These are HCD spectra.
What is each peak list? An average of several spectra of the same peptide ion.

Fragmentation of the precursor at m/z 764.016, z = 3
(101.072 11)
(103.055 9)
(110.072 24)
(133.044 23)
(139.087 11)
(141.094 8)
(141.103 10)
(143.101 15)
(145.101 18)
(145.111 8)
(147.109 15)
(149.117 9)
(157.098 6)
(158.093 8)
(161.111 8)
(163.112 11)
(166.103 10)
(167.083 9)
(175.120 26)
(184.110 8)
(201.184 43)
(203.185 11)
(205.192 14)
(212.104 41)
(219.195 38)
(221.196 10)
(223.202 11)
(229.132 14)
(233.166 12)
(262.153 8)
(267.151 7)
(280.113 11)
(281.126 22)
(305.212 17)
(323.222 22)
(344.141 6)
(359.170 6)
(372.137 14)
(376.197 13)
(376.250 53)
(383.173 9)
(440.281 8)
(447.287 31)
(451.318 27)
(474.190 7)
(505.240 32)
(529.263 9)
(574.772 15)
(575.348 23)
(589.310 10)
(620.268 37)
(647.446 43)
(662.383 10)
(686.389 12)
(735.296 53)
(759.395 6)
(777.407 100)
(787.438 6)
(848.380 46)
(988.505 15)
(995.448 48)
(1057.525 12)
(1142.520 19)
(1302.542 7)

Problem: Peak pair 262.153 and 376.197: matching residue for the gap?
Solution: A gap of 114.044 fits asparagine (N), residue mass 114.043.

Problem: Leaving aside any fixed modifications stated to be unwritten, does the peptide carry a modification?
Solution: Reportable modification: yes; an iTRAQ 8-plex tag on the N-terminus and carbamidomethylation on C8.

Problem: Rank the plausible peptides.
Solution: (+304.21)-AAQSDPNC(+57.02)FFIDDENSR
Confidence: high, 99%

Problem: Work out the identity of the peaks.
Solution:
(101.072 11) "imm(Q)"
(103.055 9) "n/a"
(110.072 24) "n/a"
(133.044 23) "imm(C(cam))"
(139.087 11) "n/a"
(141.094 8) "n/a"
(141.103 10) "n/a"
(143.101 15) "n/a"
(145.101 18) "n/a"
(145.111 8) "n/a"
(147.109 15) "n/a"
(149.117 9) "n/a"
(157.098 6) "n/a"
(158.093 8) "y1-NH3"
(161.111 8) "n/a"
(163.112 11) "n/a"
(166.103 10) "n/a"
(167.083 9) "n/a"
(175.120 26) "y1"
(184.110 8) "int. PN-CO"
(201.184 43) "n/a"
(203.185 11) "n/a"
(205.192 14) "n/a"
(212.104 41) "int. PN"
(219.195 38) "n/a"
(221.196 10) "n/a"
(223.202 11) "n/a"
(229.132 14) "n/a"
(233.166 12) "n/a"
(262.153 8) "y2"
(267.151 7) "n/a"
(280.113 11) "n/a"
(281.126 22) "n/a"
(305.212 17) "whole tag"
(323.222 22) "n/a"
(344.141 6) "n/a"
(359.170 6) "y3-NH3"
(372.137 14) "int. PNC(+57.02)"
(376.197 13) "y3"
(376.250 53) "b1"
(383.173 9) "n/a"
(440.281 8) "n/a"
(447.287 31) "b2"
(451.318 27) "n/a"
(474.190 7) "n/a"
(505.240 32) "y4"
(529.263 9) "n/a"
(574.772 15) "n/a"
(575.348 23) "b3"
(589.310 10) "n/a"
(620.268 37) "y5"
(647.446 43) "n/a"
(662.383 10) "b4"
(686.389 12) "n/a"
(735.296 53) "y6"
(759.395 6) "b5-H2O"
(777.407 100) "b5"
(787.438 6) "n/a"
(848.380 46) "y7"
(988.505 15) "b7"
(995.448 48) "y8"
(1057.525 12) "n/a"
(1142.520 19) "y9"
(1302.542 7) "y10"

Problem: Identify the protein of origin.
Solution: D-serine dehydratase (dsdA, P00926), residues 226 to 242.

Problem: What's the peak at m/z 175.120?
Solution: The ion y1 accounts for m/z 175.120: the last residue (R), charge 1+.

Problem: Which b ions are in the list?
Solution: b1, b2, b3, b4, b5 and b7.

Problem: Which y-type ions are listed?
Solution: y1, y2, y3, y4, y5, y6, y7, y8, y9 and y10.